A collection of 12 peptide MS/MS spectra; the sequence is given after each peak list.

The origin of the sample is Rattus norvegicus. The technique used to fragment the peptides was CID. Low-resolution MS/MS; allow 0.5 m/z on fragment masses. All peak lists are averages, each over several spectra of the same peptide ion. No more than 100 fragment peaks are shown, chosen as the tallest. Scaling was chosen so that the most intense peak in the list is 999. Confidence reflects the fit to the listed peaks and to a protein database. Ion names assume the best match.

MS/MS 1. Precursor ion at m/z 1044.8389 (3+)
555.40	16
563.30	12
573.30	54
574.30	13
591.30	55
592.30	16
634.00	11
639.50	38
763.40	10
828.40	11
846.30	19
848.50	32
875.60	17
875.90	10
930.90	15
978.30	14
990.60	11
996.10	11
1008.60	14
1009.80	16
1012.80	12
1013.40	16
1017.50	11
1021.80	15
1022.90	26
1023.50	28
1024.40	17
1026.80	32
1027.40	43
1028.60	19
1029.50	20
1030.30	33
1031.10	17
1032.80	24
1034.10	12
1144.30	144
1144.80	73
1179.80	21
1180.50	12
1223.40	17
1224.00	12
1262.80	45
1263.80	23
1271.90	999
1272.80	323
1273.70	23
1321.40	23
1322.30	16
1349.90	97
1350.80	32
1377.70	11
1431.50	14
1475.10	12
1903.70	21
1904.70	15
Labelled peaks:
573.30 b6-H2O
574.30 b6-H2O isotope
591.30 b6
592.30 b6 isotope
639.50 y6
848.50 y26 3+
1023.50 b11-NH3
1024.40 b11-NH3 isotope
1144.30 y23 2+
1179.80 y24 2+
1262.80 y26-H2O 2+
1271.90 y26 2+
1321.40 y27 2+
1349.90 y28 2+
Peptide matches:
  SPSYGVPSAPPTLEGPAEEPFPGGGDGPRPGR (probable, 90%)
Backbone bonds with an ion: 6 of 31; Stretches of unproven order: S1-Y4, P7-S8, P10-D26, G27-R32

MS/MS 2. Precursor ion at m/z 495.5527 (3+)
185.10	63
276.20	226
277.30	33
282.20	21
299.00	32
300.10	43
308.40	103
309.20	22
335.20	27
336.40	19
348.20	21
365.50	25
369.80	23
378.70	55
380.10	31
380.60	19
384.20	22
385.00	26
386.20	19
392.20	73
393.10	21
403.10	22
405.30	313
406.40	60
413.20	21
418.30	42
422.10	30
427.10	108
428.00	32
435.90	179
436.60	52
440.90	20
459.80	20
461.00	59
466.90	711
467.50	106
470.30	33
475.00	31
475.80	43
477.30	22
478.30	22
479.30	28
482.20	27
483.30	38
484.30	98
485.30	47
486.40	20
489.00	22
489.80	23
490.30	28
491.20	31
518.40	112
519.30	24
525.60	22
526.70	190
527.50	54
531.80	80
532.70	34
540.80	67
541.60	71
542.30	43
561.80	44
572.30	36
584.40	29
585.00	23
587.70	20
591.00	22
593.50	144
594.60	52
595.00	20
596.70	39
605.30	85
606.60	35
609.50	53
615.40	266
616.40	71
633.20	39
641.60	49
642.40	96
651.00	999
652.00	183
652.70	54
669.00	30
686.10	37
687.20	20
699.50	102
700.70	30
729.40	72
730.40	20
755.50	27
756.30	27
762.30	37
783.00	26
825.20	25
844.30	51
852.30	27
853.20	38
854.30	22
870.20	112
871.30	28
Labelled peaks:
185.10 b2
276.20 y2
300.10 b3
308.40 y5 2+
403.10 b4
405.30 y3
406.40 y3 isotope
435.90 b8 2+
466.90 y12 3+
484.30 b9 2+
518.40 y4
519.30 y4 isotope
531.80 b10-H2O 2+
593.50 y10 2+
605.30 b11 2+
615.40 y5
616.40 y5 isotope
651.00 y11 2+
699.50 y12 2+
729.40 y6
730.40 y6 isotope
870.20 b8
871.30 b8 isotope
Peptide matches:
  SPDCTHDNPLETR (secure, 99%)
Backbone bonds with an ion: 9 of 12; Stretches of unproven order: T5-D7, T12-R13

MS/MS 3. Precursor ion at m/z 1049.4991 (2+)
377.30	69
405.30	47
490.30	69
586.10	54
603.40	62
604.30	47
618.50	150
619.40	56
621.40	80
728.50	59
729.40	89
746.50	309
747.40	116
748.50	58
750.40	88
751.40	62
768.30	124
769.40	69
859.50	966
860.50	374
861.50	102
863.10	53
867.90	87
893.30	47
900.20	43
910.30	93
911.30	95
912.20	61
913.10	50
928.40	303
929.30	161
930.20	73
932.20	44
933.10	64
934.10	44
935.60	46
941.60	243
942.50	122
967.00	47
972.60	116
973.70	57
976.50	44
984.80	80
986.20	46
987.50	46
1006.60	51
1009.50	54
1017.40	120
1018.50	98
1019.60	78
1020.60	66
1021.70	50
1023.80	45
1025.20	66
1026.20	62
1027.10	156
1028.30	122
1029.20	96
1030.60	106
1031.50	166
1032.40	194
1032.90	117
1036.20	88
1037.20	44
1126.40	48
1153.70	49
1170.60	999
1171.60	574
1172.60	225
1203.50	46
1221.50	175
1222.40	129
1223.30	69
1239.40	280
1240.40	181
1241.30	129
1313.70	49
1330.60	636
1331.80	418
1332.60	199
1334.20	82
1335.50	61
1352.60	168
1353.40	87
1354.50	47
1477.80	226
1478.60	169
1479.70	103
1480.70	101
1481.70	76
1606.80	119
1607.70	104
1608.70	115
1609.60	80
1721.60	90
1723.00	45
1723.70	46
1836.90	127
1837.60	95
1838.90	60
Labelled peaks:
377.30 y3
490.30 y4
586.10 y10 2+
603.40 b5-H2O
618.50 y5
619.40 y5 isotope
621.40 b5
728.50 y6-H2O
729.40 y6-NH3
746.50 y6
747.40 y6 isotope
750.40 b6-H2O
768.30 b6
769.40 b6 isotope
859.50 y7
860.50 y7 isotope
867.90 y14 2+
910.30 b7-H2O
911.30 b7-NH3
912.20 b7-NH3 isotope
928.40 b7
929.30 b7 isotope
941.60 y15 2+
972.60 y8
973.70 y8 isotope
1126.40 b9
1153.70 y10-NH3
1170.60 y10
1171.60 y10 isotope
1221.50 b10-H2O
1222.40 b10-H2O isotope
1239.40 b10
1240.40 b10 isotope
1313.70 y11-NH3
1330.60 y11
1335.50 b11-NH3
1352.60 b11
1353.40 b11 isotope
1477.80 y12
1606.80 y13
1607.70 y13 isotope
1608.70 b13
1609.60 b13 isotope
1836.90 b15
Peptide matches:
  SEFQEFC[Carbamidomethyl]PTILQQLDSR (secure, 99%)
Backbone bonds with an ion: 13 of 16; Stretches of unproven order: S1-E2, P8-T9, S16-R17

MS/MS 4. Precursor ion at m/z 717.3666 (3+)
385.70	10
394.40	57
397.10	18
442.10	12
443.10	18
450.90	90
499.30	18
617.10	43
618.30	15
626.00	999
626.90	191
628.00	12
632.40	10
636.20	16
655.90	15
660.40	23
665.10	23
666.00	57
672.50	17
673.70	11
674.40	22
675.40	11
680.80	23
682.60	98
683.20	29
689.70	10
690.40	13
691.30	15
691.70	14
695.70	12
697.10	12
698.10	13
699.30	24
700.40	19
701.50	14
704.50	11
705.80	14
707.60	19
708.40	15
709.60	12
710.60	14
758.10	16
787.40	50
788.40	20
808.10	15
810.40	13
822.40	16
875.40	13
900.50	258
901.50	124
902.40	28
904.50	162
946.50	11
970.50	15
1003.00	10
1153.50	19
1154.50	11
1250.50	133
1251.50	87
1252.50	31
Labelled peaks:
394.40 b7 2+
450.90 b8 2+
626.00 y10 2+
665.10 b12 2+
674.40 b6
675.40 b6 isotope
682.60 y11 2+
787.40 b7
788.40 b7 isotope
900.50 b8
901.50 b8 isotope
1250.50 y10
1251.50 y10 isotope
Peptide matches:
  THLPPQLLPPSFWTNNC[Carbamidomethyl]K (probable, 90%)
Backbone bonds with an ion: 4 of 17; Stretches of unproven order: T1-Q6, P9-F12, W13-K18

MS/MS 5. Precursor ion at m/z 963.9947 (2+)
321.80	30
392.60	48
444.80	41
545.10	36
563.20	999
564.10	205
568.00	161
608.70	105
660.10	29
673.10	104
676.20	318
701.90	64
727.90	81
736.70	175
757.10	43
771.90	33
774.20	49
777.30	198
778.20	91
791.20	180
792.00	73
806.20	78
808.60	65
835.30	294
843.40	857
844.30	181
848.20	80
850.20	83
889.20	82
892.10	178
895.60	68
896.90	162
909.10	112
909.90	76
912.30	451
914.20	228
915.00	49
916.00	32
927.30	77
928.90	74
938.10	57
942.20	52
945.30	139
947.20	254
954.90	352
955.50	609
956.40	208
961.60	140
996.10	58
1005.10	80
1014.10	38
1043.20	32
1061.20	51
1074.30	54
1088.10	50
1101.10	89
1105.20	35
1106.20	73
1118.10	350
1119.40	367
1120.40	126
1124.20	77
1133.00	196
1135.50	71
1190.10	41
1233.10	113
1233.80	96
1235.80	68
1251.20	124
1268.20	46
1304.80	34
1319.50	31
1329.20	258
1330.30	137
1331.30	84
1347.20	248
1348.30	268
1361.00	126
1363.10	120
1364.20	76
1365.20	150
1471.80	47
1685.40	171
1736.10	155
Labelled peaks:
321.80 b3-NH3
545.10 y4-H2O
563.20 y4
564.10 y4 isotope
676.20 y5
777.30 y6
778.20 y6 isotope
791.20 b7-H2O
843.40 y14 2+
848.20 b8-H2O
914.20 y7
954.90 precursor-H2O 2+
1043.20 y8-H2O
1061.20 y8
1118.10 y9
1251.20 b11
1685.40 y14
Peptide matches:
  QLPVQQDGFHTLPYQR (secure, 99%)
Backbone bonds with an ion: 7 of 15; Stretches of unproven order: Q1-L2, P3-D7, P13-R16

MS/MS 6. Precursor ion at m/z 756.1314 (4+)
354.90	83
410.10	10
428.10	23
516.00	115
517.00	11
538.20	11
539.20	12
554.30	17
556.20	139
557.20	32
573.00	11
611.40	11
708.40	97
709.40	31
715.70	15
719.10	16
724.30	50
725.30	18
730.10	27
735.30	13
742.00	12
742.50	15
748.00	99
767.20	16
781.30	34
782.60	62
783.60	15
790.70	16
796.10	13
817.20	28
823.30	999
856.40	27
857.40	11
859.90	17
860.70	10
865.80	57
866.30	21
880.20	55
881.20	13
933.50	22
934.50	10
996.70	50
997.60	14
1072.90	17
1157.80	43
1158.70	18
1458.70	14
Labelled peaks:
354.90 y7 2+
428.10 b4
516.00 y10 2+
556.20 b5
557.20 b5 isotope
708.40 y7
709.40 y7 isotope
724.30 b7
725.30 b7 isotope
730.10 b14 2+
748.00 y22 3+
781.30 b8
782.60 y16 2+
933.50 y9
934.50 y9 isotope
996.70 b20 2+
1157.80 b23 2+
1458.70 b14
Peptide matches:
  Q[Gln->pyro-Glu]TSQQPAGPPAQQRPPPQGGPPQPGPGPQR (probable, 90%)
Backbone bonds with an ion: 8 of 29; Stretches of unproven order: Q1-Q4, P6-A7, P9-R14, P15-G20, P22-Q23, P24-R30

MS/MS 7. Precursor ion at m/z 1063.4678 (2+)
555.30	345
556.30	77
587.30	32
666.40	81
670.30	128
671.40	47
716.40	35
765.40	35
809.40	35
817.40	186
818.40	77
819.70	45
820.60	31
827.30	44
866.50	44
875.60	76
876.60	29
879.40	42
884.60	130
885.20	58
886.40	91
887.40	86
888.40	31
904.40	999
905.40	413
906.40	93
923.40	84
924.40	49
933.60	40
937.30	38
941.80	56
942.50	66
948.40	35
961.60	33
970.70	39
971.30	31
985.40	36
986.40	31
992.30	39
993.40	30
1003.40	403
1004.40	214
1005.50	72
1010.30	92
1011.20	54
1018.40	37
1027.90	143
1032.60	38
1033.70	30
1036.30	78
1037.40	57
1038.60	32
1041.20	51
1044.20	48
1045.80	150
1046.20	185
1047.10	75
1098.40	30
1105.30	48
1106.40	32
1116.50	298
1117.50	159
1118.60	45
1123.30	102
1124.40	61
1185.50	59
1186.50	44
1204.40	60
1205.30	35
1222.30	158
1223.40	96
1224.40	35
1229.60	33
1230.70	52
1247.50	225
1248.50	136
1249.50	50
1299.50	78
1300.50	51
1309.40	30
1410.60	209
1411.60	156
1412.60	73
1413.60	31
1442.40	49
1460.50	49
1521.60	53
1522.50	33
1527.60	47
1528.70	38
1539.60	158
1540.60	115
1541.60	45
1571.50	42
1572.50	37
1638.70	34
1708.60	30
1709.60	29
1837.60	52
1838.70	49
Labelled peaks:
555.30 y4
556.30 y4 isotope
587.30 b5
670.30 y5
671.40 y5 isotope
716.40 b6
817.40 y6
818.40 y6 isotope
879.40 b7
884.60 y14 2+
886.40 y7-H2O
904.40 y7
905.40 y7 isotope
985.40 y8-H2O
992.30 b8-H2O
993.40 b8-H2O isotope
1003.40 y8
1004.40 y8 isotope
1010.30 b8
1011.20 b8 isotope
1098.40 y9-H2O
1116.50 y9
1117.50 y9 isotope
1123.30 b9
1124.40 b9 isotope
1204.40 b10-H2O
1205.30 b10-H2O isotope
1222.30 b10
1223.40 b10 isotope
1229.60 y10-H2O
1247.50 y10
1248.50 y10 isotope
1309.40 b11
1410.60 y11
1411.60 y11 isotope
1521.60 y12-H2O
1522.50 y12-H2O isotope
1539.60 y12
1540.60 y12 isotope
1571.50 b13
1572.50 b13 isotope
1638.70 y13
1708.60 b14
1709.60 b14 isotope
1837.60 b15
1838.70 b15 isotope
Peptide matches:
  WGDEVEYMLVSFDHENR (secure, 99%)
Backbone bonds with an ion: 13 of 16; Stretches of unproven order: W1-D3, N16-R17

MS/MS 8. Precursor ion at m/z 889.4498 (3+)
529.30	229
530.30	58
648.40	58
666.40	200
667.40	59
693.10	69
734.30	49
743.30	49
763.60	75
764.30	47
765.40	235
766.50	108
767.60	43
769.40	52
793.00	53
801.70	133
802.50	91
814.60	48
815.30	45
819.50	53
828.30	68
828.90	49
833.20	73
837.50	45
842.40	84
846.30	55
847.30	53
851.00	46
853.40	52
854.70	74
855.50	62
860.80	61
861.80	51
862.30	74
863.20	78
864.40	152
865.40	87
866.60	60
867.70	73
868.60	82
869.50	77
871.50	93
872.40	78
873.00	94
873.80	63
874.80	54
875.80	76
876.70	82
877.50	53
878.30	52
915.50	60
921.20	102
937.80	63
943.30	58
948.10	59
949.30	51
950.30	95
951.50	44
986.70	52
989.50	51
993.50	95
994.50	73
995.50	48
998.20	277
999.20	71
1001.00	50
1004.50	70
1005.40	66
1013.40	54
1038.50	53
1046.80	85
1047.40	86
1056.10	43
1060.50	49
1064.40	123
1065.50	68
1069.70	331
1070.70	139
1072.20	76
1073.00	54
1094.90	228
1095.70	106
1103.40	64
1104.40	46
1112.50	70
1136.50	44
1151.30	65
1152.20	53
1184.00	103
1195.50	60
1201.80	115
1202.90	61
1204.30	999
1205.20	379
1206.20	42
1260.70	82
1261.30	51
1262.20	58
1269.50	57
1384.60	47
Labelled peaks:
529.30 y5
530.30 y5 isotope
666.40 y6
667.40 y6 isotope
765.40 y7
801.70 y21 3+ or b13 2+
864.40 y8
865.40 y8 isotope
993.50 y9
1001.00 b17 2+
1064.40 y10
1065.50 y10 isotope
1069.70 b18 2+
1094.90 y19 2+
1201.80 y21 2+
1204.30 b21 2+
1260.70 b22 2+
1384.60 b11
Peptide matches:
  TYTIYQELEKDFAAEVVHPGDLK (secure, 99%)
Backbone bonds with an ion: 11 of 22; Stretches of unproven order: T1-Y2, T3-I4, Y5-D11, F12-A13, P19-D21

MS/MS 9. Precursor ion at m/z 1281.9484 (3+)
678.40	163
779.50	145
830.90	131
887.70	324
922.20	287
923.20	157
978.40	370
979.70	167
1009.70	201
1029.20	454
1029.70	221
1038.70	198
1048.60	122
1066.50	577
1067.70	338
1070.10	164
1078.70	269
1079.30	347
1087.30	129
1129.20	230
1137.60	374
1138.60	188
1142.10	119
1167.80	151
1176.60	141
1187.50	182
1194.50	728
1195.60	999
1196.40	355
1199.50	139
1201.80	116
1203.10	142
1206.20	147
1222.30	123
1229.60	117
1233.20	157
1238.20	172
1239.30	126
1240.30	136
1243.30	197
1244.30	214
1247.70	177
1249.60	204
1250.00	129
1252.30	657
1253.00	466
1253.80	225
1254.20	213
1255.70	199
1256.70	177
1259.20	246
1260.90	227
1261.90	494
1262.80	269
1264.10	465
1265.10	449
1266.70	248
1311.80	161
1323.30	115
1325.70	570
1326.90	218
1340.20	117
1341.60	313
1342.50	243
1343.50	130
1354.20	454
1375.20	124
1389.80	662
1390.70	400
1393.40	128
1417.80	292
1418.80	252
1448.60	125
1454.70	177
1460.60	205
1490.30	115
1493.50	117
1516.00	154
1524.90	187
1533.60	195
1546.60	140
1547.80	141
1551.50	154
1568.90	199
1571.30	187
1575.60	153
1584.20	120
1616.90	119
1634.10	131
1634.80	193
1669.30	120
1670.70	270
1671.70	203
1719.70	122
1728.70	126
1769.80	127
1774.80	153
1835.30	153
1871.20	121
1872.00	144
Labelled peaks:
678.40 y6
779.50 y7
830.90 b14 2+
887.70 b15 2+
978.40 b17-H2O 2+
1029.20 b18-H2O 2+
1066.50 y10
1067.70 y10 isotope
1137.60 y11
1138.60 y11 isotope
1194.50 y12
1195.60 b21 2+
1252.30 b22 2+
1325.70 b23 2+
1341.60 y13
1342.50 y13 isotope
1354.20 b24 2+
1389.80 b25 2+
1454.70 y14
1546.60 b13
1571.30 y29 2+
1670.70 y16
1671.70 y16 isotope
1769.80 y17
1835.30 b34 2+
Peptide matches:
  Q[Gln->pyro-Glu]ENHNPHSEFTLENLSITVTDLFGAGTETTSTTLR (secure, 99%)
Backbone bonds with an ion: 14 of 34; Stretches of unproven order: Q1-P6, H7-E13, S16-T18, T20-D21, G26-E28, T30-L34

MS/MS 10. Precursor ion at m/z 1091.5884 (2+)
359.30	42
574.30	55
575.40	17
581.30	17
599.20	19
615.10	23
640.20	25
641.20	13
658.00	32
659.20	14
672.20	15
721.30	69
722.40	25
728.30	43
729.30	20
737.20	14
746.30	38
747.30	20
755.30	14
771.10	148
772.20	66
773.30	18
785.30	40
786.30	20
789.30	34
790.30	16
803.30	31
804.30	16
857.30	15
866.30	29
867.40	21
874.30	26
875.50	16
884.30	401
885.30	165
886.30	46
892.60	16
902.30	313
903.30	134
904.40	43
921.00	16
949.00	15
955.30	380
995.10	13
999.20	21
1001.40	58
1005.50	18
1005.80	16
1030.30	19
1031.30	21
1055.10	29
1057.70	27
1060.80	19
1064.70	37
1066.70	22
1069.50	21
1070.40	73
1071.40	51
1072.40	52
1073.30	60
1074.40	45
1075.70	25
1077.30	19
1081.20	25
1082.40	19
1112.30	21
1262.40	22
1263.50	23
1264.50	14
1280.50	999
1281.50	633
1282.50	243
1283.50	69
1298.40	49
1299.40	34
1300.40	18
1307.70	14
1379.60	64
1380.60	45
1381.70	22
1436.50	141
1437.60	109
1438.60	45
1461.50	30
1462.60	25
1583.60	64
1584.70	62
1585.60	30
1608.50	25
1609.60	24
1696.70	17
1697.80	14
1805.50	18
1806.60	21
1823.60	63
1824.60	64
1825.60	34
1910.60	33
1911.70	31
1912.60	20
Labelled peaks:
574.30 y5
575.40 y5 isotope
721.30 y6
722.40 y6 isotope
728.30 b7-H2O
729.30 b7-H2O isotope
746.30 b7
747.30 b7 isotope
785.30 b8-H2O
786.30 b8-H2O isotope
803.30 b8
804.30 b8 isotope
866.30 y7-H2O
884.30 y7
885.30 y7 isotope
902.30 b9
903.30 b9 isotope
1070.40 y8
1071.40 y8 isotope
1262.40 y10-H2O
1263.50 y10-NH3
1264.50 y10-NH3 isotope
1280.50 y10
1281.50 y10 isotope
1379.60 y11
1380.60 y11 isotope
1436.50 y12
1437.60 y12 isotope
1461.50 b13
1462.60 b13 isotope
1583.60 y13
1584.70 y13 isotope
Peptide matches:
  TALLSLFGVPLWYFSQSPR (secure, 99%)
Backbone bonds with an ion: 8 of 18; Stretches of unproven order: T1-L6, P10-L11, S15-R19

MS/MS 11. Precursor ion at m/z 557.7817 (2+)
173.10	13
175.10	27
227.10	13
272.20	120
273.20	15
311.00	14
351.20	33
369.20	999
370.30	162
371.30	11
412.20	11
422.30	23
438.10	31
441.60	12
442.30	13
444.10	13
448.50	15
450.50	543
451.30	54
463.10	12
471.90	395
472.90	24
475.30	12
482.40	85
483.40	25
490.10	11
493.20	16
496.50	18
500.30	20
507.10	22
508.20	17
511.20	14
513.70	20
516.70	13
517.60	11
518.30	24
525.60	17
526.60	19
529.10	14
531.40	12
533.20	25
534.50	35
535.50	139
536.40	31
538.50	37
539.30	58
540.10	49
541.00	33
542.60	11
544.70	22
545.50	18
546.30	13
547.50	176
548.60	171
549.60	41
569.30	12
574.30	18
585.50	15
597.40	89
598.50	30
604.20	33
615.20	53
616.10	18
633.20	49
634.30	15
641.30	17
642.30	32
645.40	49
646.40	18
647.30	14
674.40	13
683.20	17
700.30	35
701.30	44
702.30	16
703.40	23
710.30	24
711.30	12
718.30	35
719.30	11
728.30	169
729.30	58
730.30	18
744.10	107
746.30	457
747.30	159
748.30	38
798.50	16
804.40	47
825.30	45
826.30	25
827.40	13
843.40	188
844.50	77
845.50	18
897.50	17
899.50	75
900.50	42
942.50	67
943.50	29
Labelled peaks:
175.10 y1
272.20 y2
351.20 y3-H2O
369.20 y3
370.30 y3 isotope
482.40 y4
483.40 y4 isotope
500.30 b5-H2O
518.30 b5
597.40 y5
598.50 y5 isotope
615.20 b6-H2O
616.10 b6-H2O isotope
633.20 b6
634.30 b6 isotope
728.30 b7-H2O
729.30 b7-H2O isotope
746.30 b7
747.30 b7 isotope
825.30 b8-H2O
826.30 b8-H2O isotope
843.40 b8
844.50 b8 isotope
Peptide matches:
  VM[Oxidation]VDGDIPPR (secure, 99%)
Backbone bonds with an ion: 5 of 9; Stretches of unproven order: V1-G5

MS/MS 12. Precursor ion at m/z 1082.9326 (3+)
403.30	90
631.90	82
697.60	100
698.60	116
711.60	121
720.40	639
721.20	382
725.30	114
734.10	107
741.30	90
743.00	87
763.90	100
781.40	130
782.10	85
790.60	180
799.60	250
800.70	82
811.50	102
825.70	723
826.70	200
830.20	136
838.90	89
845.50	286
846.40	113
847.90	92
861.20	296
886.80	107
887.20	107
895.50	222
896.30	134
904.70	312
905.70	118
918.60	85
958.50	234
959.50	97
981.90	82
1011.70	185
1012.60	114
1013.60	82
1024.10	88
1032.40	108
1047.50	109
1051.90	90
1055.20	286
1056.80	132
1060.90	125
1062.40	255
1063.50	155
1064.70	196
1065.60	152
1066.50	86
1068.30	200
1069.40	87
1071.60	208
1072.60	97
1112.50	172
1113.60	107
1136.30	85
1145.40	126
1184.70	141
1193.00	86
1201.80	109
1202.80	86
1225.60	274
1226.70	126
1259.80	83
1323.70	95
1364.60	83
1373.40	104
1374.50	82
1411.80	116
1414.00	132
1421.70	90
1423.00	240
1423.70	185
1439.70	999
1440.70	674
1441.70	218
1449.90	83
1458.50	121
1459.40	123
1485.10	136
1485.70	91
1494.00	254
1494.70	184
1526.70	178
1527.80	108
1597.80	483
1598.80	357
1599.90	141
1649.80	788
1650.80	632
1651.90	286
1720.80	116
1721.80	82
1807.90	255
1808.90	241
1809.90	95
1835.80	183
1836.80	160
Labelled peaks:
403.30 y5
720.40 y15 2+
763.90 b14 2+
799.60 b15 2+
811.50 b7
825.70 y17 2+
838.90 b16-H2O 2+
845.50 y9
846.40 y9 isotope
847.90 b16 2+
861.20 y18 2+
904.70 b17 2+
918.60 y19 2+
958.50 y10
959.50 y10 isotope
1011.70 y21 2+
1068.30 y22 2+
1071.60 y11
1072.60 y11 isotope
1112.50 b10
1113.60 b10 isotope
1145.40 b22 2+
1184.70 y12
1201.80 b23 2+
1225.60 b11
1226.70 b11 isotope
1323.70 b25 2+ or y27-H2O 2+
1373.40 b26 2+
1411.80 b13
1421.70 y15-H2O
1423.00 b27 2+
1439.70 y15
1440.70 y15 isotope
1458.50 b28 2+
1494.00 b29 2+
1526.70 b14
1527.80 b14 isotope
1597.80 b15
1598.80 b15 isotope
1649.80 y17
1650.80 y17 isotope
1807.90 b17
1808.90 b17 isotope
Peptide matches:
  SERLPDLTTVISVDAPLPGTLLLDEVVAAGGK (secure, 99%)
Backbone bonds with an ion: 16 of 31; Stretches of unproven order: S1-L7, T8-V10, S12-V13, P18-T20, D24-V26, G30-K32